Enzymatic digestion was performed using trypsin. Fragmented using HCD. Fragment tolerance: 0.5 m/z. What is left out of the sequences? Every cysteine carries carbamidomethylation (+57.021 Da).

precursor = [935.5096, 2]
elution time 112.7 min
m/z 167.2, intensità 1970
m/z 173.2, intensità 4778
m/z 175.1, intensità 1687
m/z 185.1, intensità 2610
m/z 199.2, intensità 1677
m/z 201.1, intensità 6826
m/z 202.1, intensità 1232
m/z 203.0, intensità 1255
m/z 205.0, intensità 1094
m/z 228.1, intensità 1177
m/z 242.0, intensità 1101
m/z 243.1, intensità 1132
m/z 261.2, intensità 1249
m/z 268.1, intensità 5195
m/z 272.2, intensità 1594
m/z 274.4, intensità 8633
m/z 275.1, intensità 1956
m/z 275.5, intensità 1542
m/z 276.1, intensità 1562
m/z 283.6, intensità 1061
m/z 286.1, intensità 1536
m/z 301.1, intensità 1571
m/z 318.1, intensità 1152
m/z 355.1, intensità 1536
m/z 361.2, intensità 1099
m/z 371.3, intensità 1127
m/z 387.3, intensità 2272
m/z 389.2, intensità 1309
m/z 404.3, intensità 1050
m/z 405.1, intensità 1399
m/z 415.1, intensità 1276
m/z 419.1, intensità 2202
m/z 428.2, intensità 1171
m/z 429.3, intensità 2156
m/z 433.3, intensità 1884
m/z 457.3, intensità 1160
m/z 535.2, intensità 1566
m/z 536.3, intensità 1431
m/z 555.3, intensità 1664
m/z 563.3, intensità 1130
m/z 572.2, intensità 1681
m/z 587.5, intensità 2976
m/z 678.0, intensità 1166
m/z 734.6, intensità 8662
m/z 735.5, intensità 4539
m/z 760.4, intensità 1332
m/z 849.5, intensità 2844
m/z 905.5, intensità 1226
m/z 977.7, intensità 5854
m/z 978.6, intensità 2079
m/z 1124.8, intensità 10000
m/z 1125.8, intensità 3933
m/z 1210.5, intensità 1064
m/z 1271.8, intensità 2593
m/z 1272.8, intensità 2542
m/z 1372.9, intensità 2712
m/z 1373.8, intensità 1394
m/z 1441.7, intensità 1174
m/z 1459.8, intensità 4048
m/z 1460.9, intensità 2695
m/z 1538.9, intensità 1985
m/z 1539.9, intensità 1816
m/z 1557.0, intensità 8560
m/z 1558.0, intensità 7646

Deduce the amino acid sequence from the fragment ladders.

Converting the precursor at m/z 935.5096 (2+) to neutral mass gives 1869.005 Da.

y ions in order from the C-terminus, measured from water plus a proton (19.018):
y1 175.1: +156.1 = R
y2 274.4: +99.3 = V
y3 387.3: +112.9 = L/I
y5 587.5: +200.2 = a gap that may be A + E, or L/I + S, or T + V (this step gives no order)
y6 734.6: +147.1 = F
y7 849.5: +114.9 = D
y8 977.7: +128.2 = K/Q
y9 1124.8: +147.1 = F
y10 1271.8: +147.0 = F
y11 1372.9: +101.1 = T
y12 1459.8: +86.9 = S
y13 1557.0: +97.2 = P
From the end of the y ladder to the whole peptide (MH+): 313.0 = an open gap

These singly charged ions give only part of the sequence: {313.0}PSTFF(K/Q)DF{200.2}LVR. Read L as L or I.

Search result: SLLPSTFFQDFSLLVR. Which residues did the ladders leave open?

313.0 = SLL (calculated 313.200)
200.2 = SL (calculated 200.116)
The peptide's calculated mass is 1869.004 Da.

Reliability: firm
Explained peaks: 173.2 (a2+) | 175.1 (y1+) | 201.1 (b2+) | 274.4 (y2+) | 387.3 (y3+) | 587.5 (y5+) | 734.6 (y6+) | 735.5 (y6+ 13C) | 849.5 (y7+) | 977.7 (y8+) | 978.6 (y8+ 13C) | 1124.8 (y9+) | 1125.8 (y9+ 13C) | 1271.8 (y10+) | 1272.8 (y10+ 13C) | 1372.9 (y11+) | 1373.8 (y11+ 13C) | 1459.8 (y12+) | 1460.9 (y12+ 13C) | 1538.9 (y13-H2O+) | 1539.9 (y13-H2O+ 13C) | 1557.0 (y13+) | 1558.0 (y13+ 13C)